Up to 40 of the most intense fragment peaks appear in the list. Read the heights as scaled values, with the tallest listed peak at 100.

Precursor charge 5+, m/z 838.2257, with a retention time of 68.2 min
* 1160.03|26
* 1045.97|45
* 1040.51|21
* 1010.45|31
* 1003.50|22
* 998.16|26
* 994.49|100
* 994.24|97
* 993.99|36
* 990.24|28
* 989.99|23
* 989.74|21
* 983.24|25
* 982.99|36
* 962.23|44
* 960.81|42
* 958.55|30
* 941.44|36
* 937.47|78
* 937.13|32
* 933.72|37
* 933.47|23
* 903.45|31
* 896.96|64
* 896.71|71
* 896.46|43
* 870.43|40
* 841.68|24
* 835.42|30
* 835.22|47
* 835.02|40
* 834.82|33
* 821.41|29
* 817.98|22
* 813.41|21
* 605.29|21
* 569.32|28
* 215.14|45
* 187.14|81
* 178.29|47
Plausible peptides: {"TLENFGYLIQQATVFGQHVHVGC(cam)ASGDDAIYLLHGLSR": 0.90}
PTMs: carbamidomethylation on C23
Molecular formula: C187H284N52O56S
Calculated monoisotopic mass: 4186.0694 Da
Intensity explained: 40%
Bonds covered: 10 of 37
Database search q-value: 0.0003
Protein: Putative glutamate--cysteine ligase 2 (ybdK, Q8XBX1)
Species: Escherichia coli
Neutral mass: 4186.092 Da
Stretches of unproven order: T1-L2, E3-F5, G6-Q10, G16-I30, Y31-L33, H34-R38
Fragment ions: 187.14 is a2 | 215.14 is b2 | 569.32 is y5 | 605.29 is b5 | 821.41 is y23(3+) | 834.82 is precursor-NH3(5+) | 835.02 is precursor-NH3(5+) isotope | 835.22 is precursor-NH3(5+) 2nd isotope | 835.42 is precursor-NH3(5+) 3rd isotope | 870.43 is y24(3+) | 903.45 is y25(3+) | 937.13 is y26(3+) | 937.47 is y26(3+) isotope | 958.55 is y8 | 960.81 is y27(3+) | 1003.50 is y28(3+)

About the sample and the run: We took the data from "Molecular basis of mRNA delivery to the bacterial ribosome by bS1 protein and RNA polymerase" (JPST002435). The sample material stems from Escherichia coli. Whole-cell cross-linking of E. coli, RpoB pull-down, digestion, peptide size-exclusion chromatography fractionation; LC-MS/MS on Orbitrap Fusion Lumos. The sample: fraction: peptide SEC fraction 5. The proteins were cleaved with trypsin. Fragmentation was carried out by HCD, with Orbitrap Fusion Lumos as the instrument.